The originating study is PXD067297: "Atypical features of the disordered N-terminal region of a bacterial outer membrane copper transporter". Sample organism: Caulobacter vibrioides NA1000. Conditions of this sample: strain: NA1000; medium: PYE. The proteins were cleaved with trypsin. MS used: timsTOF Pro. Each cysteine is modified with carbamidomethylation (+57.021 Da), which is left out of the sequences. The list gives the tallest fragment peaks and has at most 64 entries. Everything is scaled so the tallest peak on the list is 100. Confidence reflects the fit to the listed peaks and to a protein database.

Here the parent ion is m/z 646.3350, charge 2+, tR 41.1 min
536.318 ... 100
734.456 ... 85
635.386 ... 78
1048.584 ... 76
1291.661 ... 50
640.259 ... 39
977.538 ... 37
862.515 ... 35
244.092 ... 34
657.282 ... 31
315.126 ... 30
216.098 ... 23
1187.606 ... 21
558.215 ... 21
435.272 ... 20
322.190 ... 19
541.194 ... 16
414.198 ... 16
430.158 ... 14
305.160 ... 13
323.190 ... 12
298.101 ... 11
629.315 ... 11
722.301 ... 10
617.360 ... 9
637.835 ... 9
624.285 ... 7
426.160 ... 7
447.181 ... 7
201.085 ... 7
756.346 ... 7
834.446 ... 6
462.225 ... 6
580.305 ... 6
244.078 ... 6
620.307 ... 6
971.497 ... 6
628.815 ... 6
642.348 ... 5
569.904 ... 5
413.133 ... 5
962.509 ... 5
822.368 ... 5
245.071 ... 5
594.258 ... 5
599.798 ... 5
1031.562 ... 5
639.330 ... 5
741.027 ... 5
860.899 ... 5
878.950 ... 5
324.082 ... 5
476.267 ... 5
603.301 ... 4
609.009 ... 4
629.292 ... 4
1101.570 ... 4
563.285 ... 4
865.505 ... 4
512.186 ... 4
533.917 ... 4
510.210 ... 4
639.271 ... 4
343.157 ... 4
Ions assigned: y2 +FR = 322.190 | y3 +L = 435.272 | y4 +T = 536.318 | y5 +V = 635.386 | y6 +V = 734.456 | y7 +Q = 862.515 | y8 +D = 977.538 | y9 +A = 1048.584 | b2 +NE = 244.092 | b3 +A = 315.126 | b4 +D = 430.158 | b5 +Q = 558.215 | b6 +V = 657.282 | b7 +V = 756.346 | y2-NH3 = 305.160 | y9-NH3 = 1031.562 | y10-H2O^2 = 580.305 | b3-NH3 = 298.101 | b4-NH3 = 413.133 | b5-NH3 = 541.194 | b6-H2O = 639.271 | b6-NH3 = 640.259 | a2 = 216.098 | a6 = 629.292 | parent = 1291.661 | int(EA) = 201.085 | int(ADQV) = 414.198
Candidate sequences:
1. NEADQVVTLFR	confident, 99%
Mods: none
Share of listed intensity explained: 77%
Bond coverage: 8 of 10
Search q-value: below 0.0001
Taxon: Caulobacter vibrioides
Neutral mass: 1290.655 Da